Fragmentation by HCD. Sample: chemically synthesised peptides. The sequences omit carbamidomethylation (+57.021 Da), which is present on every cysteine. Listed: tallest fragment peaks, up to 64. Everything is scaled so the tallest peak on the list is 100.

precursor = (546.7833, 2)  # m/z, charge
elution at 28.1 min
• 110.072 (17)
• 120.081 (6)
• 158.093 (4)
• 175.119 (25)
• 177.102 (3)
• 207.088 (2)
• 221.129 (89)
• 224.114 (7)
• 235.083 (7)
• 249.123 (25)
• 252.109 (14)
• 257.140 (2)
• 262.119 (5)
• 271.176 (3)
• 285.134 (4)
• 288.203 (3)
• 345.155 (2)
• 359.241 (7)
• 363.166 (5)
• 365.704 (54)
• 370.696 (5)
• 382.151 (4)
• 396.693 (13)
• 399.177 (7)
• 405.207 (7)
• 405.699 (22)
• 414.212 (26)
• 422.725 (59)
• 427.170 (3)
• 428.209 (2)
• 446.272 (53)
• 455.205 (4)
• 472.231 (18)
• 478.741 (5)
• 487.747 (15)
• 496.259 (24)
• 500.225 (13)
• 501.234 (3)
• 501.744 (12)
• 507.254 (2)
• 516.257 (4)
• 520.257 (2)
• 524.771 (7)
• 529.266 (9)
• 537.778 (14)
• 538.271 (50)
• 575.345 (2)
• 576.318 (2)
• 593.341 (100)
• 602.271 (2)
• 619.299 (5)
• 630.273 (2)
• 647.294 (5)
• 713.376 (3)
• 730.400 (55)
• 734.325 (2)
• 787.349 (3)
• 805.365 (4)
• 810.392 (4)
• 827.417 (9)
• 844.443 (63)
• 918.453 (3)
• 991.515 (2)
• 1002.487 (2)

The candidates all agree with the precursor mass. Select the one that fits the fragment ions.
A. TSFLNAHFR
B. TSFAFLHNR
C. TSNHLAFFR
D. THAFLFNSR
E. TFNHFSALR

E, namely TFNHFSALR. Count the b and y ions that match: 4 for A, 4 for B, 4 for C, 4 for D and 18 for E.

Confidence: confident, 99%
Fragment assignments: 593.341 -> y5; 221.129 -> a2; 844.443 -> y7; 422.725 -> y7(2+); 730.400 -> y6; 365.704 -> y6(2+); 446.272 -> y4; 538.271 -> p-17(2+); 414.212 -> y7-17(2+); 249.123 -> b2; 175.119 -> y1; 496.259 -> y8(2+); 472.231 -> a4; 110.072 -> H immonium; 487.747 -> y8-17(2+); 252.109 -> int NH; 537.778 -> p-18(2+); 500.225 -> b4; 827.417 -> y7-17; 359.241 -> y3; 224.114 -> int NH-28; 399.177 -> int FNH; 120.081 -> F immonium; 647.294 -> b5; 363.166 -> b3; 262.119 -> int FN; 619.299 -> a5; 158.093 -> y1-17; 285.134 -> int HF; 805.365 -> b7; 288.203 -> y2; 787.349 -> b7-18; 271.176 -> y2-17; 918.453 -> b8; 713.376 -> y6-17; 576.318 -> y5-17; 257.140 -> int HF-28; 991.515 -> y8; 734.325 -> b6; 345.155 -> b3-18; 630.273 -> b5-17